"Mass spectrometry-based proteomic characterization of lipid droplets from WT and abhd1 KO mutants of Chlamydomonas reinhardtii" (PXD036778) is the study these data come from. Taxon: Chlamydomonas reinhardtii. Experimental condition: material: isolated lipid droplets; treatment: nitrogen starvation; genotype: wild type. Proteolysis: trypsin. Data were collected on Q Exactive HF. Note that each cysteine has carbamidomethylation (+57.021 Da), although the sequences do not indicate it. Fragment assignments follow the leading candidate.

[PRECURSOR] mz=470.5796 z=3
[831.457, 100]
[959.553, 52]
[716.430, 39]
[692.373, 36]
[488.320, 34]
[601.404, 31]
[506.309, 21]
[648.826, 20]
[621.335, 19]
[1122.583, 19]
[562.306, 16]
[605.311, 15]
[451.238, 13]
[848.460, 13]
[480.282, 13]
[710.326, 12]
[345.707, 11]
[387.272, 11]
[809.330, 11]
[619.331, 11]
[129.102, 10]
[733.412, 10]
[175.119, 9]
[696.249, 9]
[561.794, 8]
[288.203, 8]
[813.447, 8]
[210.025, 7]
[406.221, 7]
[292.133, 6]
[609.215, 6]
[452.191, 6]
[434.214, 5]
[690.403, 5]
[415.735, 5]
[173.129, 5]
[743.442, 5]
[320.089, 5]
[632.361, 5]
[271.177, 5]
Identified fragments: 831.457: y7, 959.553: y8, 716.430: y6, 488.320: y4, 601.404: y5, 648.826: y11^2+, 1122.583: y9, 605.311: y10^2+, 480.282: y8^2+, 387.272: y3, 809.330: b7, 175.119: y1, 561.794: y9^2+, 288.203: y2, 813.447: y7-H2O, 292.133: int. M[Dioxidation]K, 173.129: a2, 271.177: y2-NH3
Likeliest peptide: LSSM[Dioxidation]KDDLTVLR (highly likely)
Formula: C58H104N16O22S
Calculated mass: 1408.7232 Da
Precursor mass error: -4.4 ppm
Explained intensity: 62%
Cleavages seen: 11 of 11
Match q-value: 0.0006
Source protein: Betaine lipid synthase (BTA1, Q6DN05)
Species: Chlamydomonas reinhardtii
Observed mass: 1408.717 Da
Residues whose order the peaks leave open: none